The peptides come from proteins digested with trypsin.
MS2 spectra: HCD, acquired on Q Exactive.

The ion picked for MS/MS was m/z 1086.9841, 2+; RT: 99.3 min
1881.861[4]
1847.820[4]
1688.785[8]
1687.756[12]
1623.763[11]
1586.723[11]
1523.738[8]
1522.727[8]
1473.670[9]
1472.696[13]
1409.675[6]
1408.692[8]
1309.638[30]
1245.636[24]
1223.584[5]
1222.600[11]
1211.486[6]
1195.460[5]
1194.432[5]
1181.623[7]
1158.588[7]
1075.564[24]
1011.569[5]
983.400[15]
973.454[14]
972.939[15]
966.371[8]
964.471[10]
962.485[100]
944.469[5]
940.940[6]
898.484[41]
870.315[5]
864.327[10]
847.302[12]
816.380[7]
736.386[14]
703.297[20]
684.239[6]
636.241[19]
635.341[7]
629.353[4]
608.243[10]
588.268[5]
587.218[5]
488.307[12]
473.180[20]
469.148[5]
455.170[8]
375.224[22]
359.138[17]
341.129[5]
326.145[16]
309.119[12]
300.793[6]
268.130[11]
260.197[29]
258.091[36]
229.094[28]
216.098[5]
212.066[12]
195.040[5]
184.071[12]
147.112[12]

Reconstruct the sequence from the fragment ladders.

The precursor appears at m/z 1086.9841 with charge 2+; its neutral mass is 2171.954 Da.

From the C-terminus, the y series, with water plus one proton (19.018) as its origin:
y1 147.112: +128.094 = K
y2 260.197: +113.085 = L/I
y3 375.224: +115.027 = D
y4 488.307: +113.083 = L/I
y5 635.341: +147.034 = M(+15.99)
y6 736.386: +101.045 = T
y8 962.485: +226.099 = a gap, perhaps E + P
y9 1075.564: +113.079 = L/I
y10 1222.600: +147.036 = M(+15.99)
y11 1309.638: +87.038 = S
y12 1472.696: +163.058 = Y
y13 1586.723: +114.027 = N
y15 1847.820: +261.097 = a gap, perhaps C(+57.02) + T, or F + N, or M(+15.99) + N
Between the last y ion and the whole peptide (MH+): 325.14 = a stretch that the mass alone does not identify

b ladder, read from the N-terminal end, beginning with a proton (1.007):
b2 229.094: +228.087 = a gap, perhaps M + P, or N + N
b3 326.145: +97.051 = P
b5 587.218: +261.073 = a gap, perhaps C(+57.02) + T, or M(+15.99) + N
b7 864.327: +277.109 = a gap, perhaps N + Y
b? 1211.486: +347.159 = a stretch that the mass alone does not identify

What the steps support is [228.087]P[261.073]NYSM[Oxidation]L[226.099]TM[Oxidation]LDLK; they leave the rest open. I and L are not distinguished.

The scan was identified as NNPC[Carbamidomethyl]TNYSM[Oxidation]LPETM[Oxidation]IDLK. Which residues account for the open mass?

- NN: calculated 228.086, observed 228.087
- C[Carbamidomethyl]T: calculated 261.078, observed 261.073
- PE: calculated 226.095, observed 226.099
Calculated mass 2171.954 Da; observed 2171.954 Da.

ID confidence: 0.99
Marked peaks: {"147.112": "y1+", "212.066": "b2-NH3+", "216.098": "int(TN)", "229.094": "b2+", "258.091": "int(PC[Carbamidomethyl])", "260.197": "y2+", "309.119": "b3-NH3+", "326.145": "b3+", "341.129": "int(PC[Carbamidomethyl]T-H2O)", "359.138": "int(PC[Carbamidomethyl]T)", "375.224": "y3+", "469.148": "b4-NH3+", "473.180": "int(NPC[Carbamidomethyl]T)", "488.307": "y4+", "587.218": "b5+", "588.268": "int(PETM[Oxidation]I)", "635.341": "y5+", "636.241": "int(PC[Carbamidomethyl]TNY)", "684.239": "b6-NH3+", "703.297": "int(PETM[Oxidation]ID)", "736.386": "y6+", "847.302": "b7-NH3+", "864.327": "b7+", "898.484": "y8-CH4SO+", "940.940": "y16-CH4SO++", "944.469": "y8-H2O+", "962.485": "y8+", "972.939": "y16++", "1011.569": "y9-CH4SO+", "1075.564": "y9+", "1211.486": "b10+", "1222.600": "y10+", "1245.636": "y11-CH4SO+", "1309.638": "y11+", "1408.692": "y12-CH4SO+", "1472.696": "y12+", "1586.723": "y13+", "1847.820": "y15+"}